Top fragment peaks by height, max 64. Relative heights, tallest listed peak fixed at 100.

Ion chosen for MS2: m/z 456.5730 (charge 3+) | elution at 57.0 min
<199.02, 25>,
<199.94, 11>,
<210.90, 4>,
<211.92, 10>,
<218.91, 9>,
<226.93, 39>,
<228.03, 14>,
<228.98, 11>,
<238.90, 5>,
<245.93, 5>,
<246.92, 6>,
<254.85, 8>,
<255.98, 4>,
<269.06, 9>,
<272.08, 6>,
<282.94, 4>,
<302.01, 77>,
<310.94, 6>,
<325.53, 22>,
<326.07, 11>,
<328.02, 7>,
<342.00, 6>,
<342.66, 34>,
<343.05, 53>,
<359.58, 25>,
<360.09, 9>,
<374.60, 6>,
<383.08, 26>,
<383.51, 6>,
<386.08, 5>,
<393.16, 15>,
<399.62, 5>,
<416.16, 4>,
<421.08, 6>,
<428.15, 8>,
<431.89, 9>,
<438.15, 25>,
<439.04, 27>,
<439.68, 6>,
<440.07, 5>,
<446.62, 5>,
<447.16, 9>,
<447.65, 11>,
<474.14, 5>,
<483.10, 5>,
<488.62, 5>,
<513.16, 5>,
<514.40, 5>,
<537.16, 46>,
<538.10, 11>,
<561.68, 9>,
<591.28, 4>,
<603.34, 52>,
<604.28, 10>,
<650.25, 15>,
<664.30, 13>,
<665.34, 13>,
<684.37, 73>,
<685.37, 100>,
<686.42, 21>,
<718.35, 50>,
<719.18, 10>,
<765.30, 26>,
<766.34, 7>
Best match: HDGQVLDPLFAR
Confidence: very strong
PTMs: none | Elemental formula: C61H94N18O18 | Theoretical neutral mass: 1366.6993 Da | Mass error: -1.6 ppm | Intensity explained: 35% | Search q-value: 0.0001 | Order not shown by the fragments: H1-Q4, A11-R12
Annotated peaks:
<199.02, 25> unknown,
<199.94, 11> unknown,
<210.90, 4> unknown,
<211.92, 10> unknown,
<218.91, 9> unknown,
<226.93, 39> unknown,
<228.03, 14> unknown,
<228.98, 11> unknown,
<238.90, 5> unknown,
<245.93, 5> unknown,
<246.92, 6> unknown,
<254.85, 8> unknown,
<255.98, 4> unknown,
<269.06, 9> b5++,
<272.08, 6> unknown,
<282.94, 4> unknown,
<302.01, 77> unknown,
<310.94, 6> unknown,
<325.53, 22> b6++,
<326.07, 11> unknown,
<328.02, 7> unknown,
<342.00, 6> unknown,
<342.66, 34> unknown,
<343.05, 53> unknown,
<359.58, 25> y6++,
<360.09, 9> unknown,
<374.60, 6> unknown,
<383.08, 26> b7++,
<383.51, 6> unknown,
<386.08, 5> unknown,
<393.16, 15> y3,
<399.62, 5> unknown,
<416.16, 4> y7++,
<421.08, 6> b4-NH3,
<428.15, 8> unknown,
<431.89, 9> b8++,
<438.15, 25> b4,
<439.04, 27> unknown,
<439.68, 6> unknown,
<440.07, 5> unknown,
<446.62, 5> unknown,
<447.16, 9> unknown,
<447.65, 11> unknown,
<474.14, 5> unknown,
<483.10, 5> unknown,
<488.62, 5> unknown,
<513.16, 5> unknown,
<514.40, 5> unknown,
<537.16, 46> b5,
<538.10, 11> b5 isotope,
<561.68, 9> b10++,
<591.28, 4> unknown,
<603.34, 52> y5,
<604.28, 10> y5 isotope,
<650.25, 15> b6,
<664.30, 13> unknown,
<665.34, 13> unknown,
<684.37, 73> unknown,
<685.37, 100> unknown,
<686.42, 21> unknown,
<718.35, 50> y6,
<719.18, 10> y6 isotope,
<765.30, 26> b7,
<766.34, 7> b7 isotope

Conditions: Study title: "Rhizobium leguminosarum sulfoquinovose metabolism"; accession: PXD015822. Sample origin: Rhizobium cf. leguminosarum. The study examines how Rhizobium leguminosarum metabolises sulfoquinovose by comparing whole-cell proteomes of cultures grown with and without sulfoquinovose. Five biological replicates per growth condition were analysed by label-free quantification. Sample details: material: whole cell lysate; treatment: sulfoquinovose. Digested with trypsin. Spectra were acquired by CID fragmentation; the instrument was LTQ Orbitrap Elite. The fragment scans are low resolution (about ±0.5 m/z).